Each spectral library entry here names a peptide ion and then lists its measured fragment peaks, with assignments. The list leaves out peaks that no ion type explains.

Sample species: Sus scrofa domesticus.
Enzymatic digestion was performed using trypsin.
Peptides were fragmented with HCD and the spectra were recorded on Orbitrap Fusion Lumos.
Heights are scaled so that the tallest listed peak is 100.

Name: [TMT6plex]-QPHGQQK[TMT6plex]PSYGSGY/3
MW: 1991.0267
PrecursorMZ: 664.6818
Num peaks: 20
110.071 8 imm(H)
136.075 20 imm(Y)
182.081 13 y1
230.170 100 cleaved tag
239.102 10 y2
296.674 19 b3++
308.124 5 y3-H2O
325.184 12 b4++
330.234 17 a1
358.229 63 b1
365.145 6 y4-H2O
389.214 16 b5++
453.243 7 b6++
455.281 8 b2
564.346 8 a3
592.341 16 b3
631.872 11 b7++
649.363 7 b4
671.404 9 int. GQQK[TMT6plex]
777.420 5 b5
Chance of being right: 0.99